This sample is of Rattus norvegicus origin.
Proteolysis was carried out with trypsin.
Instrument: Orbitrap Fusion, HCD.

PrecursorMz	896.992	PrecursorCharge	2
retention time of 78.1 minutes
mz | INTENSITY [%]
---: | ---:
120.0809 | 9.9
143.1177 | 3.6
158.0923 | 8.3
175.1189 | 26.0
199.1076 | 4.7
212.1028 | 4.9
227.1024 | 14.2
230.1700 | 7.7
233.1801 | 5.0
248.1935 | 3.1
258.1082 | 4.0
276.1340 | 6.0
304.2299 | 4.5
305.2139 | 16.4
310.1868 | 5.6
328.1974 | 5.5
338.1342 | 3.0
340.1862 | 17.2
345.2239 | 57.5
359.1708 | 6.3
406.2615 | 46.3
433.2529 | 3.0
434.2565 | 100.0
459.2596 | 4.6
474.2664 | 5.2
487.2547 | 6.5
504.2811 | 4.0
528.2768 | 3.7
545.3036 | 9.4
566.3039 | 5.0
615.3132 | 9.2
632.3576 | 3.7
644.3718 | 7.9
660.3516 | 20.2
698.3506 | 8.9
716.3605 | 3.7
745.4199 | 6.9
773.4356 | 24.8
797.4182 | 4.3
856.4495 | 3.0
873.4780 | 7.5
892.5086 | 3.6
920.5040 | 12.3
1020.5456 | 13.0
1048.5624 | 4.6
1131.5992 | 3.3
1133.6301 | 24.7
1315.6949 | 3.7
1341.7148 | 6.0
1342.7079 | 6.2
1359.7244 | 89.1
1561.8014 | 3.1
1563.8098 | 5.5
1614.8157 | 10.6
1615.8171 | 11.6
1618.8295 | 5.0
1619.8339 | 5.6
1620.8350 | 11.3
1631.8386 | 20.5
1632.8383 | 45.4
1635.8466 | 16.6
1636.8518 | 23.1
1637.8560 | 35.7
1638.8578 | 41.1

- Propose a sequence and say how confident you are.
  (+304.21)-EPELFQTVAEGLR [0.99]

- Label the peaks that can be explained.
  120.08: immonium F, 158.09: y1-NH3, 175.12: y1, 199.11: internal PE-CO, 227.10: internal PE, 258.11: internal AEG, 276.13: internal FQ, 305.21: tag ion, 328.20: y3-NH3, 340.19: internal PEL, 345.22: y3, 406.26: a1, 434.26: b1, 474.27: y4, 487.25: internal PELF, 528.28: y5-NH3, 545.30: y5, 615.31: internal PELFQ, 632.36: a3, 644.37: y6, 660.35: b3, 716.36: internal PELFQT, 745.42: y7, 773.44: b4, 856.45: y8-NH3, 873.48: y8, 892.51: a5, 920.50: b5, 1020.55: y9, 1048.56: b6, 1131.60: b7-H2O, 1133.63: y10, 1341.71: y12-H2O, 1342.71: y12-NH3, 1359.72: y12